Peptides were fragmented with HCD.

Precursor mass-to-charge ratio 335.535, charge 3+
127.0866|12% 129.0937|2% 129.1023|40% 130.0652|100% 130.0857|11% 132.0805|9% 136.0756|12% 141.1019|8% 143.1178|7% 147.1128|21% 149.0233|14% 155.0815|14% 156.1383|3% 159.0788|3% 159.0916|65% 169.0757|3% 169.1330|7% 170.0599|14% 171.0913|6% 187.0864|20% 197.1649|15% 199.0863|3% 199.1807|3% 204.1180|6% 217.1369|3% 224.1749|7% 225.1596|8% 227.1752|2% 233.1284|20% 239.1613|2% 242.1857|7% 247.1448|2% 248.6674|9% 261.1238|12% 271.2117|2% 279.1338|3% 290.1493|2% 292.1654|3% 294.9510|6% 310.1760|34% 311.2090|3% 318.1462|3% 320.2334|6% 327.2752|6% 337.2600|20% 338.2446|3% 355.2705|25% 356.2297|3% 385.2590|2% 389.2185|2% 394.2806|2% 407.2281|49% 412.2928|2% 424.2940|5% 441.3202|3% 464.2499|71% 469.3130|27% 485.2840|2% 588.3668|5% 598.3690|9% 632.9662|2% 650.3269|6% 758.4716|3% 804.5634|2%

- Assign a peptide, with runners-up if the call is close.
  * KLIWGPYK (very strong)

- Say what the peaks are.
  147.1128 (y1) | 310.1760 (y2) | 407.2281 (y3) | 204.1180 (y3++) | 464.2499 (y4) | 650.3269 (y5) | 242.1857 (b2) | 355.2705 (b3) | 598.3690 (b5) | 129.1023 (y1-H2O) | 130.0857 (y1-NH3) | 292.1654 (y2-H2O) | 389.2185 (y3-H2O) | 224.1749 (b2-H2O) | 225.1596 (b2-NH3) | 337.2600 (b3-H2O) | 338.2446 (b3-NH3) | 169.1330 (b3-H2O++) | 327.2752 (a3) | 127.0866 (internal GP-CO) | 155.0815 (internal GP) | 199.1807 (internal LI-CO) | 227.1752 (internal LI) | 233.1284 (internal PY-CO) | 261.1238 (internal PY) | 318.1462 (internal GPY) | 136.0756 (Imm-Y) | 159.0916 (Imm-W)